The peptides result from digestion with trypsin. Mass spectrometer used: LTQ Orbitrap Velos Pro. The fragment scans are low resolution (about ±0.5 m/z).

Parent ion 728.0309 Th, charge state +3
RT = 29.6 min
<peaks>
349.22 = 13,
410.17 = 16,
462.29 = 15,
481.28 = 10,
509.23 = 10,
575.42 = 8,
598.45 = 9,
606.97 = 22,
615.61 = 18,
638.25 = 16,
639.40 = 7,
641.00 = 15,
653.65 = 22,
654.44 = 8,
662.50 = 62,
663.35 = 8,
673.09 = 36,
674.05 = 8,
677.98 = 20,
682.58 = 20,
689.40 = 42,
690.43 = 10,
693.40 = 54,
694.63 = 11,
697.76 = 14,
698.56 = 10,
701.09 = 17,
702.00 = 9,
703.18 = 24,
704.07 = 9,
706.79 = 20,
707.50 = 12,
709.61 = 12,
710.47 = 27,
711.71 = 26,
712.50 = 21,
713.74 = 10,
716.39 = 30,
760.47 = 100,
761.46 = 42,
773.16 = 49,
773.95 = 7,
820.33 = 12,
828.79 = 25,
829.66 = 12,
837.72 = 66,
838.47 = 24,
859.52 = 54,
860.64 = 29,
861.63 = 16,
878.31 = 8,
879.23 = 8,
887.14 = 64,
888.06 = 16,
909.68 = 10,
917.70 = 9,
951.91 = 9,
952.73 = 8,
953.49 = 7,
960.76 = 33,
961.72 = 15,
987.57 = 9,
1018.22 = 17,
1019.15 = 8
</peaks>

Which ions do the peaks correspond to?
349.22  y3
410.17  b3
462.29  y4
509.23  b4
575.42  y5
598.45  b10 2+
615.61  y11 2+
638.25  b5
639.40  b5 isotope
662.50  b11 2+
673.09  y12 2+
689.40  y6
690.43  y6 isotope
760.47  y7
761.46  y7 isotope
773.16  y14 2+
820.33  b7-H2O
837.72  y15 2+
859.52  y8
860.64  y8 isotope
887.14  y16 2+
917.70  b16 2+
960.76  y17 2+
987.57  y9
1018.22  y18 2+

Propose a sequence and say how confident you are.
1. FDM[+15.9949]VETVDKNQVANIISDK (near certain)

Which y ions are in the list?
y3, y4, y5, y6, y7, y8, y9, y11, y12, y14, y15, y16, y17 and y18.